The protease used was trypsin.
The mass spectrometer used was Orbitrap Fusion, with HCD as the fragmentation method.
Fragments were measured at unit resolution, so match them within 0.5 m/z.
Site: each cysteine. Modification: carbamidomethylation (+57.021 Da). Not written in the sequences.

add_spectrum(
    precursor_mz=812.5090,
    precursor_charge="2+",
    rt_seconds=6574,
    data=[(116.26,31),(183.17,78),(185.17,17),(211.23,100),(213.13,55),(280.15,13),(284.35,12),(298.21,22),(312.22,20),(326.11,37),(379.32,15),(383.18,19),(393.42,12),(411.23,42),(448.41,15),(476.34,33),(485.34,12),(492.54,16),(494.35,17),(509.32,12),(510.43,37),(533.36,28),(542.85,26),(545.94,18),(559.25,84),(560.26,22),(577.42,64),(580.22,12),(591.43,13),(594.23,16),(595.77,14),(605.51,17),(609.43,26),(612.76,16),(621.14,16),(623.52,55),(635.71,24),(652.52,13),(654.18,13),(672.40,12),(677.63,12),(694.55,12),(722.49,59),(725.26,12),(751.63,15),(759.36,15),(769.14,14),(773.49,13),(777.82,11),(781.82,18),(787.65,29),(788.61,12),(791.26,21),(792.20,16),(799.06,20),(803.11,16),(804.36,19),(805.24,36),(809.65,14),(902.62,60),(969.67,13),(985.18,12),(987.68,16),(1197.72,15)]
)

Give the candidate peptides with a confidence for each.
* VIVPSLLPPPALTPIP	99%

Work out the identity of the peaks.
y2-H2O+ (211.23), y9+ (902.62), b7+ (722.49), b2+ (213.13), y3+ (326.11), y8+ (805.24), y1+ (116.26), b6+ (609.43), b3+ (312.22), a2+ (185.17), b12+ (1197.72), b6-H2O+ (591.43), a7+ (694.55), a3+ (284.35)